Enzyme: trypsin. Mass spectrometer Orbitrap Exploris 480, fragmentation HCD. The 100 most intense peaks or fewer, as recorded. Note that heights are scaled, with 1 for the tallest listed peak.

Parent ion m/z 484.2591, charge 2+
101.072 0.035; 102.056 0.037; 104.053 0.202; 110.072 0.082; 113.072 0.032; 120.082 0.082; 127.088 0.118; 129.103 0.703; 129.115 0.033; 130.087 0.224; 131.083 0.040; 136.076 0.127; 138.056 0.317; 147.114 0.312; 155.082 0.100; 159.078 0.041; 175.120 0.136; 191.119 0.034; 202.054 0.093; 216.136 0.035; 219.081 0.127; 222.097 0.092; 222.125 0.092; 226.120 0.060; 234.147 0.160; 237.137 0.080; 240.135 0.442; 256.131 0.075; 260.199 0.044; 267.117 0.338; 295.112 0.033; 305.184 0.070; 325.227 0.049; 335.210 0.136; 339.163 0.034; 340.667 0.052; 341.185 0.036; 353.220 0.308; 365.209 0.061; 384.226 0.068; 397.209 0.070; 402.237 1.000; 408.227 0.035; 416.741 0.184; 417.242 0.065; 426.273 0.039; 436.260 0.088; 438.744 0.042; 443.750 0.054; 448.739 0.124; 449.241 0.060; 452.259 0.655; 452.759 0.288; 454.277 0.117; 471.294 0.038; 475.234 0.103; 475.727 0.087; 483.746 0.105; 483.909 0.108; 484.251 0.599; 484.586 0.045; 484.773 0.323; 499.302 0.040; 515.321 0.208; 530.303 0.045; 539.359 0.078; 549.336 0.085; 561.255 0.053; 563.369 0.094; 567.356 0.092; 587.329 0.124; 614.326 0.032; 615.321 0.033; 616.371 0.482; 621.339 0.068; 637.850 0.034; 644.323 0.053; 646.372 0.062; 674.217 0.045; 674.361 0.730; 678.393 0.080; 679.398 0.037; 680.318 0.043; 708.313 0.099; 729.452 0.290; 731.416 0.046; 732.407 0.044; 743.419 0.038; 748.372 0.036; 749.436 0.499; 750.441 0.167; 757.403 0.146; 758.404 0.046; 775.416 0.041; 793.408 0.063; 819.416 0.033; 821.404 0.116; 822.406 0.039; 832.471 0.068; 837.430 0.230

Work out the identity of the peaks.
147.114 y(1)
260.199 y(2)
563.369 y(4)
678.393 y(5)
749.436 y(6)
448.739 y(7)++
219.081 b(2)
708.313 b(6)
821.404 b(7)
129.103 y(1)-H2O
130.087 y(1)-NH3
732.407 y(6)-NH3
832.471 y(7)-CH4SO
416.741 y(7)-CH4SO++
155.082 b(2)-CH4SO
226.120 b(3)-CH4SO
644.323 b(6)-CH4SO
757.403 b(7)-CH4SO
680.318 a(6)
793.408 a(7)
452.259 precursor-CH4SO++
104.053 M immonium
120.082 F immonium
129.115 R immonium
417.242 y(7)-CH4SO++ iso1
449.241 y(7)++ iso1
452.759 precursor-CH4SO++ iso1
679.398 y(5) iso1
750.441 y(6) iso1
758.404 b(7)-CH4SO iso1
822.406 b(7) iso1

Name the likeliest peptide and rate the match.
AM[+15.9949]ADRFLK - very high, 99%